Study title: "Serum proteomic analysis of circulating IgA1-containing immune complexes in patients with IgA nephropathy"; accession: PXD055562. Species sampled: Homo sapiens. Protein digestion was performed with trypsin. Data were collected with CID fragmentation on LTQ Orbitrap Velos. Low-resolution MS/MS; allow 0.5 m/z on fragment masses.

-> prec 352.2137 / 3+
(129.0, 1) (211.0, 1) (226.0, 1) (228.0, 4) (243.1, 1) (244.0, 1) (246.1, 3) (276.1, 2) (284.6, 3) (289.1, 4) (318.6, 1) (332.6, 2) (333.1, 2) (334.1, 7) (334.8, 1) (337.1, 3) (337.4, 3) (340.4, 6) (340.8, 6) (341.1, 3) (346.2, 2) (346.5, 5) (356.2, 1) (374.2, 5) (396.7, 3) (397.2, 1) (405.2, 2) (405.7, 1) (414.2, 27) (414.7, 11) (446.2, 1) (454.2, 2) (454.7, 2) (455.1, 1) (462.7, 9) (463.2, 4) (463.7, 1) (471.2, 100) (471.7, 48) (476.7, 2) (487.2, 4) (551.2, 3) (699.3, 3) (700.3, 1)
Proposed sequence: LDNQPIVKK, probability 95%
Modified residues: none
Elemental formula: C47H83N13O14
Mass error: +1.0 ppm
Bond coverage: 5 of 8
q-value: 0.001
From protein: Chromodomain-helicase-DNA-binding protein 9 (CHD9, Q3L8U1)
Marked peaks:
(129.0, 1)(unknown) (211.0, 1)(unknown) (226.0, 1)(unknown) (228.0, 4)(unknown) (243.1, 1)(unknown) (244.0, 1)(unknown) (246.1, 3)(unknown) (276.1, 2)(unknown) (284.6, 3)(unknown) (289.1, 4)(unknown) (318.6, 1)(unknown) (332.6, 2)(unknown) (333.1, 2)(unknown) (334.1, 7)(unknown) (334.8, 1)(unknown) (337.1, 3)(unknown) (337.4, 3)(unknown) (340.4, 6)(unknown) (340.8, 6)(unknown) (341.1, 3)(b6++) (346.2, 2)(unknown) (346.5, 5)(unknown) (356.2, 1)(unknown) (374.2, 5)(y3) (396.7, 3)(unknown) (397.2, 1)(unknown) (405.2, 2)(unknown) (405.7, 1)(unknown) (414.2, 27)(y7++) (414.7, 11)(unknown) (446.2, 1)(unknown) (454.2, 2)(unknown) (454.7, 2)(b8++) (455.1, 1)(unknown) (462.7, 9)(y8-NH3++ or y8-H2O++) (463.2, 4)(unknown) (463.7, 1)(unknown) (471.2, 100)(unknown) (471.7, 48)(y8++) (476.7, 2)(unknown) (487.2, 4)(y4) (551.2, 3)(b5-NH3) (699.3, 3)(unknown) (700.3, 1)(unknown)